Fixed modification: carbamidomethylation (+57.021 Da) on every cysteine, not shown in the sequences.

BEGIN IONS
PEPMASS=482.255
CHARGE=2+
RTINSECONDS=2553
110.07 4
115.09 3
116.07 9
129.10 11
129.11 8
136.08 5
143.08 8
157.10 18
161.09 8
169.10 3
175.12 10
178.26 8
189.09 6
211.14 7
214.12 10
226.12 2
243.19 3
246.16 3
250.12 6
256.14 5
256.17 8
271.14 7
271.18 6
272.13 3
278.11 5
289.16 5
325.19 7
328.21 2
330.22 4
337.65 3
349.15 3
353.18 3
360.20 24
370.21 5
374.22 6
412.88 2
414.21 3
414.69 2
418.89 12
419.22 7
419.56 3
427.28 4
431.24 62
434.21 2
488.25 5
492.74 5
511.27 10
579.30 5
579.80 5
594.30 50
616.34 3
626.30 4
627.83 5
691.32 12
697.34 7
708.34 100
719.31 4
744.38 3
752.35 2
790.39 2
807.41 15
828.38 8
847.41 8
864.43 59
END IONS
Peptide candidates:
1. VGVNYAANR, almost certain
Molecular formula: C41H66N14O13 | Intensity explained: 70% | Protein: Oxidoreductase protein (RHE_CH03884, Q2K3F6)
Explained peaks:
internal AA-CO 115.09
a2 129.10
imm. Y 136.08
internal AA 143.08
b2 157.10
y1 175.12
internal VN 214.12
internal NY-CO 250.12
b3 256.17
internal GVN 271.14
y2-NH3 272.13
internal NY 278.11
y2 289.16
internal NYA 349.15
b4-NH3 353.18
y3 360.20
b4 370.21
y4-NH3 414.21
y4 431.24
internal GVNY 434.21
y5 594.30
y6-NH3 691.32
y6 708.34
y7-NH3 790.39
y7 807.41
y8-NH3 847.41
y8 864.43

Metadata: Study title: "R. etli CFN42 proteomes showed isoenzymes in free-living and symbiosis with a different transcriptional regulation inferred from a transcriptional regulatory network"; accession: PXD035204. The sample material stems from Rhizobium etli CFN 42. The sample: strain: CFN42; material: free-living cells; setting: free-living culture; time: 6 h growth; medium: minimal medium with ammonium chloride and succinate. The digest was prepared with trypsin. MS/MS on LTQ, fragmentation by HCD.